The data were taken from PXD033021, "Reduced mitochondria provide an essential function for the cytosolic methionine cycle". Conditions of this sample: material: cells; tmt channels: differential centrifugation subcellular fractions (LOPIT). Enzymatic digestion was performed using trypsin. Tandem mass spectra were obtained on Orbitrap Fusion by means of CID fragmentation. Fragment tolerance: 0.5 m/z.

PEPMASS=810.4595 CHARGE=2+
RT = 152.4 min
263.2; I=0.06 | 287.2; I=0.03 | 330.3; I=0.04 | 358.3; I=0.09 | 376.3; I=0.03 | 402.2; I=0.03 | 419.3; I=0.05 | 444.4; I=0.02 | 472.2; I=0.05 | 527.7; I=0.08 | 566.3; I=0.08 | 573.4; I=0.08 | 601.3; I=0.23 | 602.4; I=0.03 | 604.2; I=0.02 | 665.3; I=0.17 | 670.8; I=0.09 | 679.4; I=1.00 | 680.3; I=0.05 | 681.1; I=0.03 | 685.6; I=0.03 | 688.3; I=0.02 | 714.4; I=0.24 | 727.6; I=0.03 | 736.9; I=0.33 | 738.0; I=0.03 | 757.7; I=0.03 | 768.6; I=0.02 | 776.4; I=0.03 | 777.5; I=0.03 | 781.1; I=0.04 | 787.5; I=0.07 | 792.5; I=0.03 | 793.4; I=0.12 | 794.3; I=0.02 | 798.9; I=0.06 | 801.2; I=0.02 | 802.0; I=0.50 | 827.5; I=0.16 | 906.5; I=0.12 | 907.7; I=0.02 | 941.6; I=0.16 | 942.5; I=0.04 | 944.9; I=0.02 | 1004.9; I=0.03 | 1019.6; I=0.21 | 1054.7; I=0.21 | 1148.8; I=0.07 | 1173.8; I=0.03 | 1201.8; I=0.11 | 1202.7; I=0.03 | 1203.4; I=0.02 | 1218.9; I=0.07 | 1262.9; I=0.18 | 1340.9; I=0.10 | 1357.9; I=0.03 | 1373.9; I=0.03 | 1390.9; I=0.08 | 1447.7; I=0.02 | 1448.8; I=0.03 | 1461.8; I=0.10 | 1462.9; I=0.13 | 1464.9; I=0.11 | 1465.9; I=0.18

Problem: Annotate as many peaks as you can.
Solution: 263.2 is y2 +PF; 419.3 is y3 +R; 566.3 is y4 +F; 679.4 is y5 +L; 793.4 is y6 +N; 906.5 is y7 +L; 1019.6 is y8 +L; 1148.8 is y9 +E; 1262.9 is y10 +N; 358.3 is b1 +[+229.1629]-Q; 472.2 is b2 +N; 601.3 is b3 +E; 714.4 is b4 +L; 827.5 is b5 +L; 941.6 is b6 +N; 1054.7 is b7 +L; 1201.8 is b8 +F; 1357.9 is b9 +R; 402.2 is y3-NH3; 776.4 is y6-NH3; 1340.9 is b9-NH3; 330.3 is a1; 444.4 is a2; 573.4 is a3; 602.4 is b3 isotope; 680.3 is y5 isotope; 794.3 is y6 isotope; 907.7 is y7 isotope; 942.5 is b6 isotope; 1202.7 is b8 isotope

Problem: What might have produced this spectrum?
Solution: [+229.1629]-QNELLNLFRPF, probability 0.99

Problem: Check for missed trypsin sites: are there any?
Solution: No.

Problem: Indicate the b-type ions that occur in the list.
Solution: b1, b2, b3, b4, b5, b6, b7, b8 and b9.